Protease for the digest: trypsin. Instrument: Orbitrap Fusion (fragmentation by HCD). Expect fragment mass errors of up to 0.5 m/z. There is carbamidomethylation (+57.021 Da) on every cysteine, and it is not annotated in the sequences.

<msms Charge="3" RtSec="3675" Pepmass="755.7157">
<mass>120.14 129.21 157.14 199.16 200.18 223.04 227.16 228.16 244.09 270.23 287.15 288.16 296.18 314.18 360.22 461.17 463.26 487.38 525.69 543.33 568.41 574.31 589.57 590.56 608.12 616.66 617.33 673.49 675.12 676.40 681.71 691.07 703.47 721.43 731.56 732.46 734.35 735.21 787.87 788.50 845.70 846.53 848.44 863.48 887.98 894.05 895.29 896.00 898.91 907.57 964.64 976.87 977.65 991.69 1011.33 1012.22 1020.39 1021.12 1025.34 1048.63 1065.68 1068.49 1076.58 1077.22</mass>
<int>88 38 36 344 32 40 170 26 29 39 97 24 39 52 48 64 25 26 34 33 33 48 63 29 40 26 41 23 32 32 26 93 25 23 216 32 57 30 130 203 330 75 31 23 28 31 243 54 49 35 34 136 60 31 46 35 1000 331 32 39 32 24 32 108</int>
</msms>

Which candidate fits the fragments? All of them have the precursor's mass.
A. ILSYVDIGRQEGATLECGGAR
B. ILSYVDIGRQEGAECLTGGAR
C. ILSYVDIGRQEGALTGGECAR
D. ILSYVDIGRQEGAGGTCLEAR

B. b and y ions matched in the spectrum: 13 for A, 18 for B, 13 for C and 12 for D.

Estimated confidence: confident
Assignments: 157.14 = y1-H2O, 199.16 = a2, 227.16 = b2, 296.18 = b3-H2O, 314.18 = b3, 360.22 = y4, 461.17 = y5, 574.31 = y6, 731.56 = y14^2+, 734.35 = y7, 735.21 = y7 13C, 787.87 = y15^2+, 845.70 = y16^2+, 863.48 = y8, 895.29 = y17^2+, 976.87 = y18^2+, 1020.39 = y19^2+, 1076.58 = y20^2+